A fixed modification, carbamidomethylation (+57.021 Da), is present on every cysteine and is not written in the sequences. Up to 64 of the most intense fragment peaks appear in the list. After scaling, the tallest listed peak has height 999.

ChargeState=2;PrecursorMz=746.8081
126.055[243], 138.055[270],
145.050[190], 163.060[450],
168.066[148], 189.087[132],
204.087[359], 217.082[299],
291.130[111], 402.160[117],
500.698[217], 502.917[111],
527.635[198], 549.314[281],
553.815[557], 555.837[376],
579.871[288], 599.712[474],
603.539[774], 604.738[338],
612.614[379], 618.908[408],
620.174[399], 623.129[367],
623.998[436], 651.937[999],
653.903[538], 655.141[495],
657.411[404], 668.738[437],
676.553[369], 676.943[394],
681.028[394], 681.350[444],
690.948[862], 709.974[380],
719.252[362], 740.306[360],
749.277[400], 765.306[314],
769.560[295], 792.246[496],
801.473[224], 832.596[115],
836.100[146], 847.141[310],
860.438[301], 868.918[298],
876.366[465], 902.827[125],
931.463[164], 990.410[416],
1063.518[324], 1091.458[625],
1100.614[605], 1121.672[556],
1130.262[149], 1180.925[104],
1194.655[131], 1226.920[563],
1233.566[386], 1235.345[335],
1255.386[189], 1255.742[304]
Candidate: SEGQTNM[Oxidation]NEHSSR
Chance of being right: 0.90
Other possibilities: none found
Molecular formula: C55H89N21O26S; Calculated monoisotopic mass: 1491.6008 Da; Intensity explained: 9%; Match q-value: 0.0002; From protein: Kinesin-like protein (Tb10.61.1750, Q388B7); Organism: Trypanosoma brucei; Observed mass: 1491.602 Da; Stretches of unproven order: S1-E2, G3-Q4, M7-R13
Fragment assignments: 876.37 (y7), 990.41 (y8), 1091.46 (y9), 217.08 (b2), 402.16 (b4), 189.09 (a2)

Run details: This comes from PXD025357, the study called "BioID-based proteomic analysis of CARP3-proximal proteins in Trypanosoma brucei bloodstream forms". Sampled organism(s): Trypanosoma brucei. Recorded for this sample: material: cells; time: bloodstream form. For digestion, trypsin was used. For these measurements the instrument was Q Exactive. Charge deconvolution was applied to those fragments whose charge was readable.